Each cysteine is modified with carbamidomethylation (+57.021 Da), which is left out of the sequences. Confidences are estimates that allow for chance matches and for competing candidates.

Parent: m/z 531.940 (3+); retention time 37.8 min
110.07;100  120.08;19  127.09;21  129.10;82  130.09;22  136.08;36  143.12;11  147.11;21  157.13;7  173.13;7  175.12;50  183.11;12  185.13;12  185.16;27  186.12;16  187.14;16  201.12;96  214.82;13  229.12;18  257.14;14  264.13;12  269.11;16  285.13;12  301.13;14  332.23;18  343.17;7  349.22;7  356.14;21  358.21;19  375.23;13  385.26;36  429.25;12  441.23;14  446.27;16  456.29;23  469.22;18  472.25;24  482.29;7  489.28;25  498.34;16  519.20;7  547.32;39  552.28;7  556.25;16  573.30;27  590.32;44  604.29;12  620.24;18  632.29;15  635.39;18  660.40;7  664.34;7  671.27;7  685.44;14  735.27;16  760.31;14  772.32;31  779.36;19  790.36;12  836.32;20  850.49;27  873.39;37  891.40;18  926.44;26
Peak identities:
  147.11 y1
  375.23 y3
  489.28 y4
  590.32 y5
  201.12 b2
  469.22 b4
  632.29 b5
  790.36 b7
  891.40 b8
  129.10 y1-18
  130.09 y1-17
  358.21 y3-17
  472.25 y4-17
  573.30 y5-17
  183.11 b2-18
  873.39 b8-18
  173.13 a2
  441.23 a4
  604.29 a5
  356.14 internal-SMH
  519.20 internal-SMHY
  110.07 H immonium
  136.08 Y immonium
ID: LSMHYTGTLTNGK(+43.01)K
Probability correct: 0.90
Modified residues: carbamylation on K13 | Share of listed intensity explained: 49% | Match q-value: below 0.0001

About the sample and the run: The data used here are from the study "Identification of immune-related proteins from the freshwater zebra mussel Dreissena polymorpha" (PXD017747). organism=Dreissena polymorpha. Digestion of the proteins employed trypsin. MS instrument: Q Exactive HF.